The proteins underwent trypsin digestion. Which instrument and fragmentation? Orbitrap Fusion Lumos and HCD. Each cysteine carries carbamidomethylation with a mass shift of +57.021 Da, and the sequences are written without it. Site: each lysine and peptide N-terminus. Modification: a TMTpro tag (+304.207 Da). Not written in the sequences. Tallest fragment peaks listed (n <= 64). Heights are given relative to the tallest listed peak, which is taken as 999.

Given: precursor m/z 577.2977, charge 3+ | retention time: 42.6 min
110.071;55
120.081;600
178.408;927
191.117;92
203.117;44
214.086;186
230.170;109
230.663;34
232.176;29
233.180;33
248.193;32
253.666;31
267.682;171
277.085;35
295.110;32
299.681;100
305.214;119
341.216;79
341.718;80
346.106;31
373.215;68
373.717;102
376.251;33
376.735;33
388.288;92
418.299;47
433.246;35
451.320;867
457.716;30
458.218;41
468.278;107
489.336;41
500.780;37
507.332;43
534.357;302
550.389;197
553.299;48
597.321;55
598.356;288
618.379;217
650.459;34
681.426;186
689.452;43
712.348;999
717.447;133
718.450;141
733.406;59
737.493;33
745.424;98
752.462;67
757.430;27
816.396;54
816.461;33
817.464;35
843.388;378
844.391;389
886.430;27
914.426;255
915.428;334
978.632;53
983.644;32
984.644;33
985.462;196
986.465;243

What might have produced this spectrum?
YEDMAAFM[Oxidation]K
Posterior probability: 99%

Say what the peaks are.
712.348 b(3), 451.320 y(1), 120.081 imm. F, 844.391 b(4) 13C, 843.388 b(4), 534.357 y(2)-CH4SO, 598.356 y(2), 914.426 b(5), 986.465 b(6) 13C, 985.462 b(6), 681.426 y(3)-CH4SO, 267.682 y(2)-CH4SO 2+, 305.214 tag ion, 468.278 b(1), 299.681 y(2) 2+, 745.424 y(3), 341.216 y(3)-CH4SO 2+, 373.215 y(3) 2+, 752.462 y(4)-CH4SO, 597.321 b(2), 816.461 y(4), 295.110 internal FM[Oxidation], 886.430 a(5)

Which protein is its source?
14-3-3 protein sigma (SFN, P31947), residues 19 to 27.

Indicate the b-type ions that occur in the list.
b1, b2, b3, b4, b5 and b6.

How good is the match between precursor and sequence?
From the calculated m/z, 577.2977, an error of 0.0 ppm follows.